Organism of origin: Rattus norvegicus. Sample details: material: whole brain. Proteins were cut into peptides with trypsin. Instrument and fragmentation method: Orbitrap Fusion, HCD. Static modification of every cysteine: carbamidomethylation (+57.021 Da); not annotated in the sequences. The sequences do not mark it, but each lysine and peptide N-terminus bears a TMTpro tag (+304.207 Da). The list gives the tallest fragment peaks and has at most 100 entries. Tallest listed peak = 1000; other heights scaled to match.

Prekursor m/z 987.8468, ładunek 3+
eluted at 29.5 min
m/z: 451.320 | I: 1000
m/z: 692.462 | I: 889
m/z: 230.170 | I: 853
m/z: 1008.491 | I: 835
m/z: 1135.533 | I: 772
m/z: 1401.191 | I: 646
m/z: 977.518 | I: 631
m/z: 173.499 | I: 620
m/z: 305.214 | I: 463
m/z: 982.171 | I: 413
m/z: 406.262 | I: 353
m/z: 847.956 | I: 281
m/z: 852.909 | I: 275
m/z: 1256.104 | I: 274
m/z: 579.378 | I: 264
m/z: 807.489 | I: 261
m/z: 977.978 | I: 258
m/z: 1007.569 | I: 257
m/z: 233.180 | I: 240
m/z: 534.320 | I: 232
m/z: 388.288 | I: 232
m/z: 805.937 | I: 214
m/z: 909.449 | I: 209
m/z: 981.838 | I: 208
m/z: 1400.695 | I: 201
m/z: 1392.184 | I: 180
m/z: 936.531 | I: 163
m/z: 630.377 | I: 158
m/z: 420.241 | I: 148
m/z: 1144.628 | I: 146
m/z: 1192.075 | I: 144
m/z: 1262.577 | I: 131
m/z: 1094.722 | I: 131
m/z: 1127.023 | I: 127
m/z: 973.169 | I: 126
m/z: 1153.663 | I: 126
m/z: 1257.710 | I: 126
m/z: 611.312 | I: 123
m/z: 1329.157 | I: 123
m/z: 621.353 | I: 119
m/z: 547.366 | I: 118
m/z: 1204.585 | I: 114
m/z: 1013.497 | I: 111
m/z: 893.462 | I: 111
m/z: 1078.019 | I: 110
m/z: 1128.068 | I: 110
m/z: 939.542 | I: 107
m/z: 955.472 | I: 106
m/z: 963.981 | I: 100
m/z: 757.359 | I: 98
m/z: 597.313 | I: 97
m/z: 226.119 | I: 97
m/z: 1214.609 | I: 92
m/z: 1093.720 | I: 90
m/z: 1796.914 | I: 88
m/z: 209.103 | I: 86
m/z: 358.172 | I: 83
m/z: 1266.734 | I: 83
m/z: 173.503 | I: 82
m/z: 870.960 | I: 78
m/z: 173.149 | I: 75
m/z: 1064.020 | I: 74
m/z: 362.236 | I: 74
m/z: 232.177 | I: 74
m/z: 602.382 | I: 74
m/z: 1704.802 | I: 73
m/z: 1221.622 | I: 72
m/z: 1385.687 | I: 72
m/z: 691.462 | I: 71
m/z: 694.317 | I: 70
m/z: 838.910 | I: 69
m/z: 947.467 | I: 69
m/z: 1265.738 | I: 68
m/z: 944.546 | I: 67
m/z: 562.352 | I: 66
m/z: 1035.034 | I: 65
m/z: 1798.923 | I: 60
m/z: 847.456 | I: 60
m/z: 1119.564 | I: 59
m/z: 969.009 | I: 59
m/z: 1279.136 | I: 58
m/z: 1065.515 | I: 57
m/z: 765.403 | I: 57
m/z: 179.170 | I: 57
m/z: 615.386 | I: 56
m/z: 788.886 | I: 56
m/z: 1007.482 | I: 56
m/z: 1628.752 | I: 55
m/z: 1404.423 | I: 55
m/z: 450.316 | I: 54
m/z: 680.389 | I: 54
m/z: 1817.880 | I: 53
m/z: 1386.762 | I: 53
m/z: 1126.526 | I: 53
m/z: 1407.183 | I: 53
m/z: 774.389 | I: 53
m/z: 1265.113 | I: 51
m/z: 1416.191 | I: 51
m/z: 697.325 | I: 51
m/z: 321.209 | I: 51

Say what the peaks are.
209.103: int HA
226.119: int PQ
305.214: tag ion
406.262: b1
451.320: y1
534.320: b2
562.352: y2-NH3
579.378: y2
611.312: b9^2
621.353: b3
692.462: y3
765.403: b5
807.489: y4
852.909: b13^2
870.960: y12^2
893.462: b6
909.449: b14^2
936.531: y5
969.009: y14-NH3^2
977.518: y14^2
977.978: b15^2
981.838: p-H2O^3
982.171: p-NH3^3
1007.569: y6
1008.491: b7
1013.497: b16^2
1035.034: y15^2
1065.515: b8
1078.019: b17^2
1126.526: b18-H2O^2
1127.023: b18-NH3^2
1135.533: b18^2
1144.628: y7
1192.075: b19^2
1204.585: b9-NH3
1214.609: y19^2
1221.622: b9
1256.104: b20^2
1257.710: y8
1386.762: y9
1704.802: b13
1817.880: b14

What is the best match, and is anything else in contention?
TQSSGQDGRPQEELHAEDLQK
Probability correct: 0.99
Other candidates: none

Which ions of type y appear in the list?
y1, y2, y3, y4, y5, y6, y7, y8, y9, y12, y14, y15 and y19.

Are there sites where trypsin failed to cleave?
There are none.